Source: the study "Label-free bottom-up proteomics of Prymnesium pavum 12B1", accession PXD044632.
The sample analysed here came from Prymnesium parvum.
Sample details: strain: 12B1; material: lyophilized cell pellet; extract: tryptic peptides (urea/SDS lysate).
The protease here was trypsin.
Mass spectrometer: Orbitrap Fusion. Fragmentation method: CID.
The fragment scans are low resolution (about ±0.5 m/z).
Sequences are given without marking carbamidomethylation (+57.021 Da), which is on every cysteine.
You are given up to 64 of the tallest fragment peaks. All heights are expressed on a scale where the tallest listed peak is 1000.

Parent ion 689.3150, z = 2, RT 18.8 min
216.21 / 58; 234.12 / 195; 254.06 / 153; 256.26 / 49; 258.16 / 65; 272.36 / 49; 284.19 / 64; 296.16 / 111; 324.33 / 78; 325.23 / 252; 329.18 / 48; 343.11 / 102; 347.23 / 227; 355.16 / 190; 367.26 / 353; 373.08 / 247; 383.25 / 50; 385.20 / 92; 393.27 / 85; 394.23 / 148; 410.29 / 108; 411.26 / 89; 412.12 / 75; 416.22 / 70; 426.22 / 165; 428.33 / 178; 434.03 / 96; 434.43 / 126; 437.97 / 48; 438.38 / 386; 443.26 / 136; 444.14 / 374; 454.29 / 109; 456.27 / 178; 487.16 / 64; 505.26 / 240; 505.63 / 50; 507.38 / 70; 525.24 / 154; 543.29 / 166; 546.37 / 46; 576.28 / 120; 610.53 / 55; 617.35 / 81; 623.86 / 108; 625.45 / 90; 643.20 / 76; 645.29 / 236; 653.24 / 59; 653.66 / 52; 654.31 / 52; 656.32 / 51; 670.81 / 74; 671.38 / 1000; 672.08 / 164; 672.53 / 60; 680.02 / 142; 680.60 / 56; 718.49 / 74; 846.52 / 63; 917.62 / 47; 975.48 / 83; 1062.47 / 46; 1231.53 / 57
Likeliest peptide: MPSSEQTSSPAQK (confidence 0.90)
Monoisotopic mass: 1376.6242 Da | Precursor mass error: -6.3 ppm | Intensity explained: 13% | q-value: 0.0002 | Protein: PH domain-containing protein (AB1Y20_006145, A0AB34J552) | Organism: Prymnesium parvum
Peak assignments:
443.26: y4+
617.35: y6+
718.49: y7+
846.52: y8+
975.48: y9+
1062.47: y10+
623.86: y12++
1231.53: b12+
258.16: y2-NH3+
329.18: y3-NH3+
426.22: y4-NH3+
385.20: b4-H2O+
643.20: b6-NH3+